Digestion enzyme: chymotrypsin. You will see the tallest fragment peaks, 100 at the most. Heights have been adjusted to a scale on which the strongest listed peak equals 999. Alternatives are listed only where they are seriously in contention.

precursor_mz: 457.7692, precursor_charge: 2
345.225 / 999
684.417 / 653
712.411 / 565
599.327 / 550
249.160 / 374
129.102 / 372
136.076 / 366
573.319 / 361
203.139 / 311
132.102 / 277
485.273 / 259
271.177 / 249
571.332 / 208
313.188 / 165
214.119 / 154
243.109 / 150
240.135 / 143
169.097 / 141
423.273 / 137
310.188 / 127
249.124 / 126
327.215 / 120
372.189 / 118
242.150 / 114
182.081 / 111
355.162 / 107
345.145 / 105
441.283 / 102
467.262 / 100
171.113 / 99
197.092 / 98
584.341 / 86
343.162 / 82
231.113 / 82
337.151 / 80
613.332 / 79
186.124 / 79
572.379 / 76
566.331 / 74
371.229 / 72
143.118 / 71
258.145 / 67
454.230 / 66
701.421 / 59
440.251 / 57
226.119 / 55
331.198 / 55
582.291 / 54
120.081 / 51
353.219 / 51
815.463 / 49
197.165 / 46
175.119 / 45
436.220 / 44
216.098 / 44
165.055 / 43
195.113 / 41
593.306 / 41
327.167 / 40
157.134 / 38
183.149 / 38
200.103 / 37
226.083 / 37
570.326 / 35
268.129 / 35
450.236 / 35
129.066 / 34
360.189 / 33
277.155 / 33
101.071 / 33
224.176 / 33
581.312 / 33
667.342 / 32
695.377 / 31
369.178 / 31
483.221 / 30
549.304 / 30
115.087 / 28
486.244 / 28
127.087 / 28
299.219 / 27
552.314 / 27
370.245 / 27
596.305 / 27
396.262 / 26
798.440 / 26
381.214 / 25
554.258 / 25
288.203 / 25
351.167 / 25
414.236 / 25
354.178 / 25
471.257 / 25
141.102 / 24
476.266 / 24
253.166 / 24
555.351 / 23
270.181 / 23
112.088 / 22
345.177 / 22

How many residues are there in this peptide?
It has 8 residues.

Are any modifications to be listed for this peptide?
No reportable modification.

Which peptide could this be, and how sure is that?
VNEKIQAL
Match probability: 99%

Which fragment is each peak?
101.071,immonium Q
132.102,y(1)+
186.124,a(2)+
197.092,b(2)-NH3+
203.139,y(2)+
214.119,b(2)+
313.188,y(3)-H2O+
331.198,y(3)+
343.162,b(3)+
353.219,int. EKI-H2O
354.178,int. NEK-H2O
370.245,int. KIQ
371.229,int. EKI
372.189,int. NEK
441.283,int. KIQA
454.230,b(4)-NH3+
471.257,b(4)+
485.273,int. NEKI
555.351,y(5)-NH3+
566.331,b(5)-H2O+
572.379,y(5)+
584.341,b(5)+
695.377,b(6)-NH3+
701.421,y(6)+
798.440,y(7)-NH3+
815.463,y(7)+